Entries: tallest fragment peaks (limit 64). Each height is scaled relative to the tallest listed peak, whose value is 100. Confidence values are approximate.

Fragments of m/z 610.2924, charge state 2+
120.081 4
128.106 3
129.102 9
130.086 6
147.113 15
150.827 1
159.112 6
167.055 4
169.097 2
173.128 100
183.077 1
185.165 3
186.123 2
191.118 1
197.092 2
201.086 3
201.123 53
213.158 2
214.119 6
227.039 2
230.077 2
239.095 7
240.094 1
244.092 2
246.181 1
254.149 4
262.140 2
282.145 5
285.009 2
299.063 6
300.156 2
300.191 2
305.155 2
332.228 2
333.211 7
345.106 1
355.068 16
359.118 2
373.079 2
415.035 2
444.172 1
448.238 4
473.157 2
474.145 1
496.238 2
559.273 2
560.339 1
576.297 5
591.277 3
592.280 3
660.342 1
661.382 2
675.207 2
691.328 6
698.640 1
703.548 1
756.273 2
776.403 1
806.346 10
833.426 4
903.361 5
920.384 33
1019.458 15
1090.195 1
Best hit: SLVNDDQDSVK
Estimated confidence: 99%
Chemical formula: C49H82N14O22
Calculated monoisotopic mass: 1218.5728 Da
Matched intensity: 74%
Bonds covered: 9 of 10
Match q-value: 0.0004
Protein: Protein phosphatase 2A structural subunit (DASC09_000240, A0AAV5QED0)
Location: 244-254
Precursor neutral mass: 1218.570 Da
Order not fixed by the main ion series: S1-L2
Fragment matches: 129.102 [y1-H2O+], 130.086 [y1-NH3+], 147.113 [y1+], 173.128 [a2+], 185.165 [internal LV-CO], 186.123 [internal VN-CO], 201.123 [b2+], 213.158 [internal LV], 214.119 [internal VN], 230.077 [internal ND], 244.092 [internal DQ], 246.181 [y2+], 300.191 [b3+], 333.211 [y3+], 345.106 [internal NDD], 359.118 [internal DDQ], 444.172 [internal VNDD], 448.238 [y4+], 473.157 [internal NDDQ], 474.145 [internal DDQD], 559.273 [y5-NH3+], 576.297 [y5+], 691.328 [y6+], 806.346 [y7+], 903.361 [y8-NH3+], 920.384 [y8+], 1019.458 [y9+]

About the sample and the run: Organism: Saccharomycopsis capsularis. Conditions of this sample: strain: CBS5638; material: cells; treatment: sporulation; time: 24 days; medium: YM agar. Proteins were digested with trypsin. The experiment used Q Exactive as its mass spectrometer. The peak lists were processed by MaxQuant, which moves fragments of known charge to their 1+ m/z.